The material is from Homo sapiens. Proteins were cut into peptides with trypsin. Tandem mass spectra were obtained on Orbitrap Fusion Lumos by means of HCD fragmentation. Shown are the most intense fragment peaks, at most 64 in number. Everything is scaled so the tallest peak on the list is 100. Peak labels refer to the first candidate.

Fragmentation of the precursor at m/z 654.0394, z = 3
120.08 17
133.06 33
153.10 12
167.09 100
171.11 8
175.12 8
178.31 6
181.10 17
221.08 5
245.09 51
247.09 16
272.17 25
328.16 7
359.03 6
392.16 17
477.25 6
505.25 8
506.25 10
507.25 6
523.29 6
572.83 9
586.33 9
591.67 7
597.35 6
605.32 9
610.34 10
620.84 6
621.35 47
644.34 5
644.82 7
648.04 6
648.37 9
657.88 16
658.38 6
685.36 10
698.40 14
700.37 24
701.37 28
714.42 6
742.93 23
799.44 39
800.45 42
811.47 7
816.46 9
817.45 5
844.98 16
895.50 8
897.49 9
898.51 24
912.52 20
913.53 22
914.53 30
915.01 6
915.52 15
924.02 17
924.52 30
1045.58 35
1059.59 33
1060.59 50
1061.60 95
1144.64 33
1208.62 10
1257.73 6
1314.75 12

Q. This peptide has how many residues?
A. 18 amino acid residues.

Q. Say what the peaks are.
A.
m/z 175.12: y1
m/z 597.35: y4
m/z 698.40: y5
m/z 811.47: y6
m/z 898.51: y7
m/z 1045.58: y8
m/z 523.29: y8^2+
m/z 1144.64: y9
m/z 572.83: y9^2+
m/z 1257.73: y10
m/z 1314.75: y11
m/z 657.88: y11^2+
m/z 714.42: y12^2+
m/z 742.93: y13^2+
m/z 844.98: y15^2+
m/z 895.50: y16^2+
m/z 924.02: y17^2+
m/z 171.11: b2
m/z 816.46: b9
m/z 915.52: b10
m/z 915.01: y17-H2O^2+
m/z 153.10: b2-H2O
m/z 685.36: b8-H2O
m/z 648.04: prec-H2O^3+
m/z 648.37: prec-NH3^3+
m/z 120.08: immonium F
m/z 924.52: y17^2+ M+1

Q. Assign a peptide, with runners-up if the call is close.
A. {"IGTGFGLGIVFSLTFFKR": "99%"}

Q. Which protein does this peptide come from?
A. MICOS complex subunit MIC10 (MICOS10, Q5TGZ0), residues 21 to 38.

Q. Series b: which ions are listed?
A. b2, b9 and b10.